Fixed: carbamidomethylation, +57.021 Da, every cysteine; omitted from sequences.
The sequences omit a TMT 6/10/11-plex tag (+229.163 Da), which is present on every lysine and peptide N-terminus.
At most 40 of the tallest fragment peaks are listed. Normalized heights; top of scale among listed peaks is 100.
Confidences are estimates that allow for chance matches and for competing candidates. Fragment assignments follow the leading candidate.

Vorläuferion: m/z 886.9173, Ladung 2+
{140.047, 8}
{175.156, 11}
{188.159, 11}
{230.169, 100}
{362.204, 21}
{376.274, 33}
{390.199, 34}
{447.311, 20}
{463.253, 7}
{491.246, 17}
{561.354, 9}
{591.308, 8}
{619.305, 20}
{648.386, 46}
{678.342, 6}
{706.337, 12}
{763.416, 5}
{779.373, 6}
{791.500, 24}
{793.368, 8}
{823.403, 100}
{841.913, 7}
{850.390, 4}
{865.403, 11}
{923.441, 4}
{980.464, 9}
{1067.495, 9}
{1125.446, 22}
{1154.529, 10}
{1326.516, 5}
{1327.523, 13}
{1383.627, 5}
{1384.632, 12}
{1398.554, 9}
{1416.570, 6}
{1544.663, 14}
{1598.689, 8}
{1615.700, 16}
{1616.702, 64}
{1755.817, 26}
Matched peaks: y1 376.274, y2 447.311, y3 561.354, y4 648.386, y5 763.416, y6 923.441, y7 980.464, y8 1067.495, y9 1154.529, y11 1383.627, b1 390.199, b2 491.246, b3 619.305, b4 706.337, b5 793.368, b6 850.390, b8 1125.446, b10 1326.516, a1 362.204, a2 463.253, a3 591.308, a4 678.342, intact tag 230.169
Best hit: CTQSSGCDSNAK
Match probability: 99%
Modified residues: only the fixed ones | Formula: C63[13C]8H119N19[15N]2O27S2 | Matched intensity: 55% | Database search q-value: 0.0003 | Protein match: Sushi, von Willebrand factor type A, EGF and pentraxin domain-containing protein 1-like (NEMVEDRAFT_v1g125015, A7SNM7) | Residues: 8-19 | Taxon: Nematostella vectensis | Neutral mass: 1771.820 Da | Order not fixed by the main ion series: none

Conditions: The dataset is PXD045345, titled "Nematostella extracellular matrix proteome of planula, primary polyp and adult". Sample organism: Nematostella vectensis. Experimental condition: material: decellularized mesoglea (extracellular matrix). Proteolytic enzyme: trypsin. MS/MS acquired on Q Exactive.